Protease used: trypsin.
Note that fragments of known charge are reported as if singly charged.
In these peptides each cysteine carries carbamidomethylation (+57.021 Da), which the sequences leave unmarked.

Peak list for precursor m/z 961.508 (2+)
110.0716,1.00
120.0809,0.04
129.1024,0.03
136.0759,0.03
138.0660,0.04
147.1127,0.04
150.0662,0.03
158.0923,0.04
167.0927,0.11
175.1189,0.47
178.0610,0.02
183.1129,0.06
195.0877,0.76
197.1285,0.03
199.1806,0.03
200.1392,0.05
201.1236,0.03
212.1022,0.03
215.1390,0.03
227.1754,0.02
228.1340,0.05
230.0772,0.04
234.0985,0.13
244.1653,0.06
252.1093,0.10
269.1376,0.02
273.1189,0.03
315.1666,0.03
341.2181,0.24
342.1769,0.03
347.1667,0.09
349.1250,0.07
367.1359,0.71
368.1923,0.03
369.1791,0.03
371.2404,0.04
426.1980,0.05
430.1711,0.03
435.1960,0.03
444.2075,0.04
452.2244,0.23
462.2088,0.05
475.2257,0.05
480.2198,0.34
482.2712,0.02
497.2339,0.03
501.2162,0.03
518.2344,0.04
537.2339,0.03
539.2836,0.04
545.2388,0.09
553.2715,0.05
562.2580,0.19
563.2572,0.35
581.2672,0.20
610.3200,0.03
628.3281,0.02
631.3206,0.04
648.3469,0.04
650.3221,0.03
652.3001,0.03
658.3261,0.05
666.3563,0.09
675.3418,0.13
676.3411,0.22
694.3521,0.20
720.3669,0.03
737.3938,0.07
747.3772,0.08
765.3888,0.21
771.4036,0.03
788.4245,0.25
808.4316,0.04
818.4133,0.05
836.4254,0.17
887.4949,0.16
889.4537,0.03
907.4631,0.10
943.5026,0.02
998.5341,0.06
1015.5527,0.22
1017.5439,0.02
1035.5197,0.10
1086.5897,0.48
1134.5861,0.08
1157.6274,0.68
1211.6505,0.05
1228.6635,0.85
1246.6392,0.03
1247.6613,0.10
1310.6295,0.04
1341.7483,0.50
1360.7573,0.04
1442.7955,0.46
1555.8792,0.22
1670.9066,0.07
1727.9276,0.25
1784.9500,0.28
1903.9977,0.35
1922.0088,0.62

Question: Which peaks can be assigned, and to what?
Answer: 175.12 is y1 +R, 347.17 is y3 +GD, 475.23 is y4 +Q, 562.26 is y5 +S, 675.34 is y6 +L, 788.42 is y7 +L, 887.49 is y8 +V, 1015.55 is y9 +Q, 1086.59 is y10 +A, 1157.63 is y11 +A, 1228.66 is y12 +A, 1341.75 is y13 +L, 1442.80 is y14 +T, 1555.88 is y15 +L, 1670.91 is y16 +D, 1727.93 is y17 +G, 1784.95 is y18 +G, 195.09 is b2 +HG, 252.11 is b3 +G, 367.14 is b4 +D, 480.22 is b5 +L, 581.27 is b6 +T, 694.35 is b7 +L, 765.39 is b8 +A, 836.43 is b9 +A, 907.46 is b10 +A, 1035.52 is b11 +Q, 1134.59 is b12 +V, 1360.76 is b14 +LL, 158.09 is y1-17, 273.12 is y2-17, 771.40 is y7-17, 998.53 is y9-17, 234.10 is b3-18, 349.13 is b4-18, 462.21 is b5-18, 563.26 is b6-18, 676.34 is b7-18, 747.38 is b8-18, 818.41 is b9-18, 889.45 is b10-18, 808.43 is b17-17^2, 167.09 is a2, 452.22 is a5, 553.27 is a6, 666.36 is a7, 737.39 is a8, 1922.01 is p, 183.11 is internal-LS-18, 197.13 is internal-LT-18, 199.18 is internal-LL-28, 200.14 is internal-QV-28, 201.12 is internal-LS, 215.14 is internal-LT, 227.18 is internal-LL, 228.13 is internal-QV, 230.08 is internal-GGD, 341.22 is internal-QVL, 342.18 is internal-AAAQ, 110.07 is immonium H

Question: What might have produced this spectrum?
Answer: HGGDLTLAAAQVLLSQGDR (99%)

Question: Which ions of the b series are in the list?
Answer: b2, b3, b4, b5, b6, b7, b8, b9, b10, b11, b12 and b14.

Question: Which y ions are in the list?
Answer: y1, y3, y4, y5, y6, y7, y8, y9, y10, y11, y12, y13, y14, y15, y16, y17 and y18.